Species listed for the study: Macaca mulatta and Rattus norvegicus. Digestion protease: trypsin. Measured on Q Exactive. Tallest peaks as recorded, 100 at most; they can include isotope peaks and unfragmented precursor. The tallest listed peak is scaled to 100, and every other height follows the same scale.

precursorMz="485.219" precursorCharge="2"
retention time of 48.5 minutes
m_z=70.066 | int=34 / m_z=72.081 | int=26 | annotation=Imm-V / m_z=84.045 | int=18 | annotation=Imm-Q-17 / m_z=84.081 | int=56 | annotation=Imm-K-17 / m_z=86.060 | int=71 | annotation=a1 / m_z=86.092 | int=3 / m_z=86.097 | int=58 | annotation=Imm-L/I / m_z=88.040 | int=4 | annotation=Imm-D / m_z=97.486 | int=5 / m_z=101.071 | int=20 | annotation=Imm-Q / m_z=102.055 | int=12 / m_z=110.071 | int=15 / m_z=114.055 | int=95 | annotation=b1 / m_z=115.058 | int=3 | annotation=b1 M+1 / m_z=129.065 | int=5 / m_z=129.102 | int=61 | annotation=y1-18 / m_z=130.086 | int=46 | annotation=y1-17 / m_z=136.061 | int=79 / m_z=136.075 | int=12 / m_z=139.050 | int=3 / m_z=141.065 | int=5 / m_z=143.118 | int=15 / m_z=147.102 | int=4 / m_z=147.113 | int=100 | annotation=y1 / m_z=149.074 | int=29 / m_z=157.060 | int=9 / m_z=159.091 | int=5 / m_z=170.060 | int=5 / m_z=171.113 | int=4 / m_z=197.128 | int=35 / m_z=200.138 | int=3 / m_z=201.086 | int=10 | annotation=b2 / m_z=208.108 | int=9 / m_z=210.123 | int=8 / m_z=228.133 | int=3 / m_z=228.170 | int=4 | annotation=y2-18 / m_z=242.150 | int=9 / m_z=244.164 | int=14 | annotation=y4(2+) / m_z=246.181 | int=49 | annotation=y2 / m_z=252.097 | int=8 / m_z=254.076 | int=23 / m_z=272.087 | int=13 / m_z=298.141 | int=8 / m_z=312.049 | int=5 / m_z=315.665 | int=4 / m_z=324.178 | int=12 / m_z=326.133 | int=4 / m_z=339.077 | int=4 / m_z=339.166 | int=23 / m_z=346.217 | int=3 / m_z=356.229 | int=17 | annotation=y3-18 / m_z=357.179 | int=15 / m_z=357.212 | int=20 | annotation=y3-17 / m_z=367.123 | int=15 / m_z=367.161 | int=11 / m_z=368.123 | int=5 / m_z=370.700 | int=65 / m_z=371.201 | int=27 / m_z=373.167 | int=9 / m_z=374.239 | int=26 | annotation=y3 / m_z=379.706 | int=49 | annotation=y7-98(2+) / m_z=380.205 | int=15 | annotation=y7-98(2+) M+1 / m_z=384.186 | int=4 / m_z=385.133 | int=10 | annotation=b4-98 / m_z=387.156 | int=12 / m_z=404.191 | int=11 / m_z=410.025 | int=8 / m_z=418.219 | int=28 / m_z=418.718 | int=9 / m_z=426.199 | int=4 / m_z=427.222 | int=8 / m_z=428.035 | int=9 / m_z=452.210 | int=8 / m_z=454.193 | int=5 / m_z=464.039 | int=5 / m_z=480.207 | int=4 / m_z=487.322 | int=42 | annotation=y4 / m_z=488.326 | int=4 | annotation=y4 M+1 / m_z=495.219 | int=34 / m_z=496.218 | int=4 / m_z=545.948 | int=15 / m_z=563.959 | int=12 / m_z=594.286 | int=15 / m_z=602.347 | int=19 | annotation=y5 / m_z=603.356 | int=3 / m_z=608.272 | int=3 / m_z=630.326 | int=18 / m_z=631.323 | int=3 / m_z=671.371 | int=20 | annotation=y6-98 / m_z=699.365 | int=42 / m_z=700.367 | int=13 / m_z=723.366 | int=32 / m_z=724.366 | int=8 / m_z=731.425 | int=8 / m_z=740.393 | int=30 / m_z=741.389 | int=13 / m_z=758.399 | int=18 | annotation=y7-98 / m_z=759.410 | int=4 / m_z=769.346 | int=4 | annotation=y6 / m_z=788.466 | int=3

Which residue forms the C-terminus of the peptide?
Lysine (K).

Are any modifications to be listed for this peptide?
Yes, the peptide is modified: acetylation on the N-terminus and phosphorylation on S3.

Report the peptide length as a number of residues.
8 residues.

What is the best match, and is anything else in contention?
(ac)-ASS(ph)DIQVK
How sure: 99%

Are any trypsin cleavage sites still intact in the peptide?
No.

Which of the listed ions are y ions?
y1, y2, y3, y4, y5 and y6.

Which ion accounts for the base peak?
m/z 147.113, ion y1, the last residue (K), charge 1+.

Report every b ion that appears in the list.
b1 and b2.